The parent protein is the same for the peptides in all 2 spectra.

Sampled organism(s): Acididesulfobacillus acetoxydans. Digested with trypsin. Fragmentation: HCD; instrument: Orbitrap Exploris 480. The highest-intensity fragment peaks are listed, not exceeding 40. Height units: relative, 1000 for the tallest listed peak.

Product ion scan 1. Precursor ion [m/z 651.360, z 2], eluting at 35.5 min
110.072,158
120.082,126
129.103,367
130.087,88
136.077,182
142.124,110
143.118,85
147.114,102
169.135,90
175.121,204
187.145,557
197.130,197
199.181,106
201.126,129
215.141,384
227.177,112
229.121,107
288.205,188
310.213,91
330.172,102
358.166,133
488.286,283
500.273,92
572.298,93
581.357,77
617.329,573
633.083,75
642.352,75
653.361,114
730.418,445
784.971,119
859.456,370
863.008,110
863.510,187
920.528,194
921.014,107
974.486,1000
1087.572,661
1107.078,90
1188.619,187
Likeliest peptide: LTLDEIEAEIR - fairly high
Fragment annotation:
175.12  y1
288.21  y2
488.29  y4
617.33  y5
730.42  y6
859.46  y7
974.49  y8
1087.57  y9
1188.62  y10
215.14  b2
572.30  b5
197.13  b2-H2O
310.21  b3-H2O
187.15  a2
642.35  parent-H2O++
201.13  int LD-CO
229.12  int LD
358.17  int LDE

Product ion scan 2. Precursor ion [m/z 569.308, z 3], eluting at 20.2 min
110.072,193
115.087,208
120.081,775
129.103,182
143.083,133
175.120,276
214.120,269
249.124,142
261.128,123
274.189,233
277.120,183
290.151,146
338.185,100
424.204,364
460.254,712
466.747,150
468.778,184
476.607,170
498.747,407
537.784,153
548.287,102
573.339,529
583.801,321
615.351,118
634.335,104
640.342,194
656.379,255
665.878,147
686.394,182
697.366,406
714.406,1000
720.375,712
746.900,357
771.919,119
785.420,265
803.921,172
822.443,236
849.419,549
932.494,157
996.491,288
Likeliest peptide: VNVNIAATSVENYRR - high
Fragment annotation:
175.12  y1
548.29  y9++
583.80  y10++
640.34  y11++
697.37  y12++
746.90  y13++
803.92  y14++
214.12  b2
Looks chimeric with: AAFEM[Oxidation]IGEVR (2+), giving b2 143.08, y2 274.19, b3 290.15, y4 460.25, y5 573.34, y6 720.38, y7 849.42, y8 996.49

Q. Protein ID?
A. 2-iminoacetate synthase (DEACI_0836, A0A8S0WLT5).

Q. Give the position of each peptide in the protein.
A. LTLDEIEAEIR (156-166), VNVNIAATSVENYRR (212-226).

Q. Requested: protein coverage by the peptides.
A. Of 513 residues, they cover 26 (5%).